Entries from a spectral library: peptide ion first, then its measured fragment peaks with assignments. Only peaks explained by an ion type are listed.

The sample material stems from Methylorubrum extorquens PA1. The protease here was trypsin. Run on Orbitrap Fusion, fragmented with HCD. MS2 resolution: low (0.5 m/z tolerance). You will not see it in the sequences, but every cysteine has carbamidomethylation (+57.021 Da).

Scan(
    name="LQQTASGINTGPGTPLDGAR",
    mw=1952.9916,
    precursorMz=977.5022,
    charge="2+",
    ions=[(175.1,13,"y1+"),(225.2,8,"b2-NH3+"),(242.2,40,"b2+"),(303.2,42,"y3+"),(353.2,8,"b3-NH3+"),(370.2,29,"b3+"),(371.2,8,"b3+ M+1"),(418.3,16,"y4+"),(471.3,18,"b4+"),(524.4,15,"b5-H2O+"),(542.4,20,"b5+"),(611.3,10,"b6-H2O+ or y6-NH3+"),(628.6,100,"y6+"),(669.4,11,"b7-NH3+"),(686.6,11,"b7+"),(707.3,12,"y15++"),(729.4,11,"y7+"),(781.7,11,"b8-H2O+"),(782.6,12,"b8-NH3+"),(793.1,7,"y17++"),(799.5,16,"b8+"),(883.7,39,"y9+"),(884.7,8,"y9+ M+1"),(940.7,51,"y10+"),(968.5,32,"precursor-H2O++"),(1014.8,9,"b10+"),(1041.7,27,"y11+"),(1053.6,16,"b11-H2O+"),(1137.7,7,"y12-H2O+"),(1155.8,40,"y12+"),(1156.7,11,"y12+ M+1"),(1325.9,28,"y14+"),(1412.9,20,"y15+"),(1414.0,7,"y15+ M+1")]
)
Match probability: 99%

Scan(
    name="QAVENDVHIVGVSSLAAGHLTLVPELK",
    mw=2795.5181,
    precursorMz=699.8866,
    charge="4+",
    ions=[(110.2,20,"H immonium"),(129.2,23,"y1-H2O+"),(172.1,25,"a2+"),(182.1,16,"b2-H2O+"),(200.1,14,"b2+"),(260.2,63,"y2+"),(282.1,11,"b3-NH3+"),(299.3,13,"b3+"),(438.4,100,"b8-H2O++"),(486.4,87,"y4+"),(487.4,15,"y4+ M+1"),(657.2,14,"b6+"),(681.6,49,"y13++"),(752.7,27,"y22+++"),(768.9,43,"y15++"),(790.8,55,"y23+++"),(799.7,17,"y7+"),(846.6,29,"y17++ or b25+++"),(866.9,56,"y25+++"),(890.5,28,"y26+++"),(896.3,79,"y18++"),(912.7,16,"y8+"),(1106.8,22,"y10+ or b22++")]
)
Match probability: 99%

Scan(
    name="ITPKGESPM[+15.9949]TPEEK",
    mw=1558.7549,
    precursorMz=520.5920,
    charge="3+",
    ions=[(129.1,24,"y1-H2O+"),(147.1,5,"y1+"),(187.1,45,"a2+"),(215.2,30,"b2+"),(276.2,6,"y2+"),(312.3,3,"b3+"),(424.3,17,"y7++"),(440.3,8,"b4+"),(502.3,16,"y4+"),(503.2,6,"y4+ M+1"),(603.3,10,"y5+"),(604.3,4,"y5+ M+1"),(625.2,13,"y11++"),(664.4,15,"y12-H2O++"),(673.6,100,"y12++"),(713.5,3,"b7+"),(847.5,10,"y7+"),(848.5,3,"y7+ M+1"),(1120.6,13,"y10+"),(1121.6,4,"y10+ M+1")]
)
Match probability: 99%

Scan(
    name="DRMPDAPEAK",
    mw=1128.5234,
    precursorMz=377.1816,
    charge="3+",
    ions=[(129.0,100,"y1-H2O+"),(147.1,33,"y1+"),(218.2,51,"y2+"),(222.8,32,"y4++"),(255.1,53,"b2-NH3+"),(258.6,32,"y5++"),(272.1,58,"b2+"),(308.2,19,"b5++"),(329.2,30,"y3-H2O+"),(347.2,13,"y3+"),(375.2,19,"a3+"),(403.2,67,"b3+"),(404.2,13,"b3+ M+1"),(444.3,58,"y4+"),(445.3,23,"y4+ M+1"),(492.2,10,"b9++"),(615.3,69,"b5+"),(616.4,27,"b5+ M+1")]
)
Match probability: 99%

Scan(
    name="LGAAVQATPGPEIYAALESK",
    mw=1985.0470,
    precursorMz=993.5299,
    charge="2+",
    ions=[(129.2,33,"y1-H2O+"),(234.2,30,"y2+"),(242.1,34,"b3+"),(285.3,19,"a4+"),(313.2,35,"b4+"),(412.4,53,"b5+"),(540.4,34,"b6+"),(611.4,28,"b7+"),(618.3,22,"y6+"),(984.7,36,"precursor-H2O++"),(1274.8,100,"y12+"),(1447.0,22,"y14+")]
)
Match probability: 99%